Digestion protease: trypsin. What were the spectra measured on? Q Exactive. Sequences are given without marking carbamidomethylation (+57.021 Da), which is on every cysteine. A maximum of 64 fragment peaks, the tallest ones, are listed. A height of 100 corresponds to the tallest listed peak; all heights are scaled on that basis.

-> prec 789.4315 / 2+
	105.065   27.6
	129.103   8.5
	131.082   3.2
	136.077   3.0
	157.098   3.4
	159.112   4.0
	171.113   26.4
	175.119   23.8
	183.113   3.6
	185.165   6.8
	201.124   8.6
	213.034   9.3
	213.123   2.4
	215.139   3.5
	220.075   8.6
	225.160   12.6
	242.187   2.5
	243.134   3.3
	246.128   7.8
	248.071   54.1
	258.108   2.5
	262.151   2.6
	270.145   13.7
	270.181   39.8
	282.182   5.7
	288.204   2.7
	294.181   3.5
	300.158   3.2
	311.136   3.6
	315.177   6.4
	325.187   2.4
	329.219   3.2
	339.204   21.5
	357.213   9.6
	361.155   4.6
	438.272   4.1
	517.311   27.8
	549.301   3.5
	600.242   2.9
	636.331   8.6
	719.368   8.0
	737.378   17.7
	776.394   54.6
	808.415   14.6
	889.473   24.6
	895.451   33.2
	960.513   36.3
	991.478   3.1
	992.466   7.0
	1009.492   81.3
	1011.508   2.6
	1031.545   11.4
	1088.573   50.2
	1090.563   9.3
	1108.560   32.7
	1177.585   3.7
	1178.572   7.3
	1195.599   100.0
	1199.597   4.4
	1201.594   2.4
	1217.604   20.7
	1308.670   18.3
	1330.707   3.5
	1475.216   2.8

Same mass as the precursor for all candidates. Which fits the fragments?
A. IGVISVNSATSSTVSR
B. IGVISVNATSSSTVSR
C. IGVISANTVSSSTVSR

Answer: A
b and y ions matched: 13 for A, 11 for B and 9 for C.

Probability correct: 0.99
Peaks accounted for:
129.103  int GV-CO
157.098  int GV
171.113  b2
175.119  y1
183.113  int IS-H2O
201.124  int IS
242.187  a3
262.151  y2
270.181  b3
357.213  int GVIS
549.301  y5
636.331  y6
719.368  y7-H2O
737.378  y7
808.415  y8
895.451  y9
991.478  y10-H2O
992.466  y10-NH3
1009.492  y10
1090.563  y11-H2O
1108.560  y11
1177.585  y12-H2O
1178.572  y12-NH3
1195.599  y12
1308.670  y13
Further peaks fit a co-eluting peptide: SCIEGAALGSDTQLR (2+), giving b2 248.071, y2 288.204, b3 361.155, y4 517.311, y7 776.394, y8 889.473, y9 960.513, y10 1031.545, y11 1088.573